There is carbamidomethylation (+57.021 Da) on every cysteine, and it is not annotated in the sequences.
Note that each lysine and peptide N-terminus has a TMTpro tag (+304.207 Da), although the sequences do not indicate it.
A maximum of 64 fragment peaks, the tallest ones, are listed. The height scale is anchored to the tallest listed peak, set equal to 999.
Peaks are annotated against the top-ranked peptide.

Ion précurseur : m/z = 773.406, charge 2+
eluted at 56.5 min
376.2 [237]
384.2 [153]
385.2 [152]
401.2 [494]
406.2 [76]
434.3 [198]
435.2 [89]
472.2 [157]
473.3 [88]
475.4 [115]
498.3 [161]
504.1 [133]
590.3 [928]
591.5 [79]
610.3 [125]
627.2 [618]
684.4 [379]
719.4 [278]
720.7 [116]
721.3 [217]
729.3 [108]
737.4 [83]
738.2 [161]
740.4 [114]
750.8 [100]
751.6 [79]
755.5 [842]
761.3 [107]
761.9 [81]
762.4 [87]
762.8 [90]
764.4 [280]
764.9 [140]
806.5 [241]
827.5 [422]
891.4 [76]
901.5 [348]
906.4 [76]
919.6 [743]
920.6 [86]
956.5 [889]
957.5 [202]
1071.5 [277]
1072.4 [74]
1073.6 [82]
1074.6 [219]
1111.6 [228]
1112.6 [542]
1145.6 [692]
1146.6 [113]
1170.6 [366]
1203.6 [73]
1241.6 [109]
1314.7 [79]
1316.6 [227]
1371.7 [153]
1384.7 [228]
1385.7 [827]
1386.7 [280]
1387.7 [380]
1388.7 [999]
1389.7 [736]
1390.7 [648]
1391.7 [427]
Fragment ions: 401.2: y3+, 627.2: y5+, 740.4: y6+, 827.5: y7+, 956.5: y8+, 1071.5: y9+, 1170.6: y10+, 376.2: b1+, 475.4: b2+, 590.3: b3+, 719.4: b4+, 806.5: b5+, 919.6: b6+, 1145.6: b8+, 1371.7: b10+, 384.2: y3-NH3+, 610.3: y5-NH3+, 901.5: b6-H2O+, 891.4: a6+, 764.4: p-H2O++, 591.5: b3+ iso1, 920.6: b6+ iso1, 957.5: y8+ iso1, 1072.4: y9+ iso1, 1146.6: b8+ iso1
Candidate peptides:
  AVDESIPEPER | 99%
PTMs: only the fixed ones
Matched intensity: 45%
Backbone bonds with an ion: 8 of 10
From protein: Elongation factor Tu (tuf, A0A291QDM5)
Location: 197-207
Protein's organism: Streptomyces formicae
Neutral mass: 1544.797 Da
Order not shown by the fragments: P7-E8, P9-E10

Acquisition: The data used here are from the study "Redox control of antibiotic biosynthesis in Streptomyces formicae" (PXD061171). The sample was obtained from Streptomyces formicae. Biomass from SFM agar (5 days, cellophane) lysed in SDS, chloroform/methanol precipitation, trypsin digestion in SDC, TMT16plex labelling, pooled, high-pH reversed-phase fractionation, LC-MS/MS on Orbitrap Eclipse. Recorded for this sample: material: whole-cell biomass; medium: SFM agar; time: 5 days growth. Digestion: trypsin. Tandem mass spectra were obtained on Orbitrap Eclipse by means of CID fragmentation. Fragment m/z values are accurate only to about 0.5.